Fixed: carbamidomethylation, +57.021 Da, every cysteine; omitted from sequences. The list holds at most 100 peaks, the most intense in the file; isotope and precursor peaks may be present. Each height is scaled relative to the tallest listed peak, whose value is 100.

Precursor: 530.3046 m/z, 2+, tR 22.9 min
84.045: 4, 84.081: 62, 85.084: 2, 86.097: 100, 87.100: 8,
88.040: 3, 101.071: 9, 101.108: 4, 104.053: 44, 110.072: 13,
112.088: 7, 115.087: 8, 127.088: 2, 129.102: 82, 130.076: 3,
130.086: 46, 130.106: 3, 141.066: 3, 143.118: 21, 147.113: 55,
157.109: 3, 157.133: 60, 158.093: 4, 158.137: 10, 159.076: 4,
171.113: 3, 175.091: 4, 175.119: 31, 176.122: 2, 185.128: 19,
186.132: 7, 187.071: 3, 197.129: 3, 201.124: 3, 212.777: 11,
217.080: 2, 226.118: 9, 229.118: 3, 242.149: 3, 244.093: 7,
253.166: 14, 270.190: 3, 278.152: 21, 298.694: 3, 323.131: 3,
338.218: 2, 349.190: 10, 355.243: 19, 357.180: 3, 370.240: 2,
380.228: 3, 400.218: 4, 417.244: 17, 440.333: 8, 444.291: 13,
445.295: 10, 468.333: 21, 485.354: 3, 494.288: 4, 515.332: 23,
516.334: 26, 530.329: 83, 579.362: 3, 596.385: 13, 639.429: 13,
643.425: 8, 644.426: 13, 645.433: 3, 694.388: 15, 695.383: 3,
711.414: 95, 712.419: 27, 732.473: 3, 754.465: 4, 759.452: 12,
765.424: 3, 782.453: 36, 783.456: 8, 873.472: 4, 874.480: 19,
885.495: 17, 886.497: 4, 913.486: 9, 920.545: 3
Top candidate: RVVIQDAMK (prob. 99%)
Modifications: none
Mass error: +3.8 ppm
Matched intensity: 59%
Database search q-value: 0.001
Fragment annotation: 84.05 (imm Q-17), 84.08 (imm K-17), 85.08 (imm K-17 isotope), 86.10 (imm L/I), 87.10 (imm L/I isotope), 88.04 (imm D), 101.07 (imm Q), 101.11 (imm K), 104.05 (imm M), 112.09 (imm R-17), 129.10 (y1-18), 130.09 (y1-17), 130.11 (y1-18 isotope), 147.11 (y1), 159.08 (internal DA-28), 187.07 (internal DA), 242.15 (internal IQ), 244.09 (internal QD), 278.15 (y2), 298.69 (b5^2+), 338.22 (b3-17), 349.19 (y3), 355.24 (b3), 440.33 (a4), 468.33 (b4), 579.36 (b5-17), 596.39 (b5), 694.39 (b6-17), 711.41 (b6), 712.42 (b6 isotope), 765.42 (b7-17), 782.45 (b7), 783.46 (b7 isotope), 885.50 (y8-18), 886.50 (y8-18 isotope), 913.49 (b8)

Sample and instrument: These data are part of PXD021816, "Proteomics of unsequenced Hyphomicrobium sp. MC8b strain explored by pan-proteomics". Species sampled: Hyphomicrobium sp. MC8b. Conditions of this sample: strain: MC8b; material: cells; medium: mineral minimal medium; time: exponential phase; genome: PRJEB40967. Cleaved with trypsin. Instrument of acquisition: Q Exactive HF.